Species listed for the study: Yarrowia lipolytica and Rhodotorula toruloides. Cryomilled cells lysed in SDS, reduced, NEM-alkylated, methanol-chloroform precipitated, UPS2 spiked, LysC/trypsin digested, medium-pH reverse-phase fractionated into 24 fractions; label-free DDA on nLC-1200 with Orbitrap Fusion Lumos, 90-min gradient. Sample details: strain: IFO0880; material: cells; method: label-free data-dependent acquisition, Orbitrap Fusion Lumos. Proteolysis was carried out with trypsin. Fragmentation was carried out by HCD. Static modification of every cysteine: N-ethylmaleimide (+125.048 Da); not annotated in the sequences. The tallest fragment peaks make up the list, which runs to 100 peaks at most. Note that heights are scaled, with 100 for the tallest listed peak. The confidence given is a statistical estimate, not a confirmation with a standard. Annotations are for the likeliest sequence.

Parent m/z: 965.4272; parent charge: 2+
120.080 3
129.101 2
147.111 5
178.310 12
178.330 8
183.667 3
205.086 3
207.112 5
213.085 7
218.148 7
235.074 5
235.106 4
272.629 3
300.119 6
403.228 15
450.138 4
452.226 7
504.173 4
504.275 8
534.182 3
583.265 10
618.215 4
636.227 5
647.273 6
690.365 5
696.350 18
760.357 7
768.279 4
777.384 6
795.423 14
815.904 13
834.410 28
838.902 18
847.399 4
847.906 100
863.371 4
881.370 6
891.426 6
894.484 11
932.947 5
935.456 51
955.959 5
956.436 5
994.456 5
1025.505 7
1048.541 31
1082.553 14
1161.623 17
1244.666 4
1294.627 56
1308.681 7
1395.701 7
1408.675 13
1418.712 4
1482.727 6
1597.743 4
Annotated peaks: 452.226 y3 +NYR, 583.265 y4 +M, 696.350 y5 +L, 795.423 y6 +V, 894.484 y7 +V, 1082.553 y9 +GM, 1294.627 y11 +PD, 1408.675 y12 +N, 636.227 b6, 504.173 b5-18, 618.215 b6-18, 956.436 precursor-18^2
Proposed peptide: TGESM[Oxidation]NPDGMVVLMNYR (0.99)
Mods: oxidation on M5 | Theoretical neutral mass: 1928.8431 Da | Mass error: -1.7 ppm | Backbone bonds with an ion: 8 of 16 | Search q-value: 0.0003 | Precursor neutral mass: 1928.840 Da | Peptide ends: one end was not made by the enzyme | Stretches of unproven order: T1-M5, P7-D8, G9-M10, N15-R17